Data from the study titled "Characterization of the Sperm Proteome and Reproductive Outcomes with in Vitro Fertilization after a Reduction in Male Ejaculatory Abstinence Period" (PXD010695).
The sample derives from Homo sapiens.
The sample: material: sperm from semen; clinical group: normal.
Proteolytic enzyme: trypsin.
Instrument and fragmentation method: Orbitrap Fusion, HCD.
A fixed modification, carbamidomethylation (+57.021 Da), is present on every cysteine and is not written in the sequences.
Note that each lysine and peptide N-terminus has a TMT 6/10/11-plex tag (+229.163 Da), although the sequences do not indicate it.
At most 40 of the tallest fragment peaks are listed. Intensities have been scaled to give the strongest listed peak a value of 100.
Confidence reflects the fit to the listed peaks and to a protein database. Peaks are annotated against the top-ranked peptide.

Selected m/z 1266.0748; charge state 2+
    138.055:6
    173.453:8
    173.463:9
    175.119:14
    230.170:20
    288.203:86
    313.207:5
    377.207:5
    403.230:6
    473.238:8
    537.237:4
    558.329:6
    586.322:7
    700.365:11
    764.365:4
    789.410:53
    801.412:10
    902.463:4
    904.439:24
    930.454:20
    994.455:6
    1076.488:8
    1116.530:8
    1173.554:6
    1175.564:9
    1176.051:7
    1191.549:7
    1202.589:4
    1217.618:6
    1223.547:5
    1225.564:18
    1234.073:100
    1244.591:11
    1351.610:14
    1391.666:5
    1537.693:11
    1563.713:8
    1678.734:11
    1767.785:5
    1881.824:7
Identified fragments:
y1 175.119
y2 288.203
y3 403.230
y7 789.410
y8 904.439
y10 1076.488
y11 1223.547
y13 1351.610
y14 1537.693
y16 1767.785
y17 1881.824
b1 377.207
b2 537.237
b4 764.365
b6 994.455
b2-CH4SO 473.238
b3-CH4SO 586.322
b4-CH4SO 700.365
b5-CH4SO 801.412
b6-CH4SO 930.454
b7-CH4SO 1116.530
b8-CH4SO 1173.554
b9-CH4SO 1244.591
b10-CH4SO 1391.666
b12-CH4SO 1563.713
b13-CH4SO 1678.734
precursor-CH4SO^2+ 1234.073
cleaved tag 230.170
Likeliest peptide: M(ox)CINTEWGAFGDDGSLEDIR (confidence 0.99)
PTMs: oxidation on M1
Formula: C104[13C]4H164N27[15N]O38S2
Error: +1.7 ppm
Explained intensity: 84%
Taxon: Homo sapiens
Order not fixed by the main ion series: T5-E6, G8-A9, G11-D12, G14-E17